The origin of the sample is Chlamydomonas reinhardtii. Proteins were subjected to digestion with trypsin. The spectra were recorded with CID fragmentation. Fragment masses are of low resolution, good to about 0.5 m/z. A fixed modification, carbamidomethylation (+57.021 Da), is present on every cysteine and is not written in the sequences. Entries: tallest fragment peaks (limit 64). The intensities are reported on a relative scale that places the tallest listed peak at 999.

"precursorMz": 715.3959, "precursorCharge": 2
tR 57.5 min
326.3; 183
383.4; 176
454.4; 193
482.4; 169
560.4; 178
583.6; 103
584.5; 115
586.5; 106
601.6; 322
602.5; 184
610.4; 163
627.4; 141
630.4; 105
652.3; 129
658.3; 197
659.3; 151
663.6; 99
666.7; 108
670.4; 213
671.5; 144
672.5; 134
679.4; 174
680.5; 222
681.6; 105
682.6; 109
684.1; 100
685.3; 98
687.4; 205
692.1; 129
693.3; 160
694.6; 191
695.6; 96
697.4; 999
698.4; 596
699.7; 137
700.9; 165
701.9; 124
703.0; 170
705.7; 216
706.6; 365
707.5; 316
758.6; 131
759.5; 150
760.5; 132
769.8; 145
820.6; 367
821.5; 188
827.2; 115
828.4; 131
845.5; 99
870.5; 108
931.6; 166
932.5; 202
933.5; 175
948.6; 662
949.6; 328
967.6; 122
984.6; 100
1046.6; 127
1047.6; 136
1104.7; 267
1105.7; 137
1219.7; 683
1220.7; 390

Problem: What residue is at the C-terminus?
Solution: The residue is lysine (K).

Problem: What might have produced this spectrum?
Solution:
1. PLDGVQLFNWIK 99%

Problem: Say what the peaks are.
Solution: 326.3 = b3; 383.4 = b4; 454.4 = a5; 482.4 = b5; 560.4 = y4; 601.6 = y10-H2O^2+; 610.4 = b6; 706.6 = precursor-H2O^2+; 820.6 = y6; 821.5 = y6 isotope; 870.5 = b8; 931.6 = y7-NH3; 948.6 = y7; 949.6 = y7 isotope; 967.6 = b9-NH3; 984.6 = b9; 1047.6 = y8; 1104.7 = y9; 1105.7 = y9 isotope; 1219.7 = y10; 1220.7 = y10 isotope